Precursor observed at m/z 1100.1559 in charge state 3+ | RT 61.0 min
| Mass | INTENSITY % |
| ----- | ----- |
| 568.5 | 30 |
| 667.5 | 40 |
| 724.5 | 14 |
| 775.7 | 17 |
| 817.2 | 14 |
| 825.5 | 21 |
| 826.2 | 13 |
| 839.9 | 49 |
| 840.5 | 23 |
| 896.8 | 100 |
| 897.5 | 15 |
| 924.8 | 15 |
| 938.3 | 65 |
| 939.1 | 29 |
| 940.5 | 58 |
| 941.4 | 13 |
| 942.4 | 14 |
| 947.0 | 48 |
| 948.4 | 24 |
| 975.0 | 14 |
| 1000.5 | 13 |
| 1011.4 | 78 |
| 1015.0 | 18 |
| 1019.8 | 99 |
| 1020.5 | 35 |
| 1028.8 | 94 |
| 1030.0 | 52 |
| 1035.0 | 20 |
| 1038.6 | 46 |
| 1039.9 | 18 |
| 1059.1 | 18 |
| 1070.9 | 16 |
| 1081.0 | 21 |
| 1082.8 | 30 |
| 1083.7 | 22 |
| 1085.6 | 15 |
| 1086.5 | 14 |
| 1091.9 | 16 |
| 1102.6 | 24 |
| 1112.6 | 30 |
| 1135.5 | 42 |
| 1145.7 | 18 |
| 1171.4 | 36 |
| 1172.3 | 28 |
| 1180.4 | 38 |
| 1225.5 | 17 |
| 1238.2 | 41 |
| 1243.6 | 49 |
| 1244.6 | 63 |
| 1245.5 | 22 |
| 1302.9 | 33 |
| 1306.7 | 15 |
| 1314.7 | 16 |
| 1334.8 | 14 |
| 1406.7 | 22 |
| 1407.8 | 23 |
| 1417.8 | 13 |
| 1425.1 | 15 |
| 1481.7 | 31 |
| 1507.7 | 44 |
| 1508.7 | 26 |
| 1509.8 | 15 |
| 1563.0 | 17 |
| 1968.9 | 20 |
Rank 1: RVDHTDAENPVVTDEITYMTADEEDNYR
Est. probability: 0.99
Modifications: none | Molecular formula: C137H208N38O55S | Theoretical neutral mass: 3297.4368 Da | Precursor mass error: +2.8 ppm | Explained intensity: 58% | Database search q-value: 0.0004 | From protein: DNA-directed RNA polymerase subunit beta (rpoB, A0A1M5ZRY5) | Protein positions: 576-603 | Organism: Butyrivibrio fibrisolvens | Observed mass: 3297.446 Da | Order not fixed by the main ion series: R1-D6, A7-N9, T13-D14, E23-R28
Assigned peaks: 825.5 is y6; 940.5 is y7; 1011.4 is y8; 1112.6 is y9; 1243.6 is y10; 1406.7 is y11; 1507.7 is y12; 1082.8 is y18^2; 724.5 is b6; 1038.6 is b9; 1135.5 is b10; 568.5 is b10^2; 667.5 is b12^2; 775.7 is b14^2; 839.9 is b15^2; 896.8 is b16^2; 947.0 is b17^2; 1028.8 is b18^2; 1180.4 is b21^2; 1417.8 is b13-NH3; 938.3 is b17-H2O^2; 1019.8 is b18-H2O^2; 1171.4 is b21-H2O^2; 1563.0 is b27^2 or y27-H2O^2; 941.4 is y7+i; 1407.8 is y11+i; 1508.7 is y12+i

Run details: Protein digestion was performed with trypsin. Precursor fragmentation: CID. The fragment scans are low resolution (about ±0.5 m/z).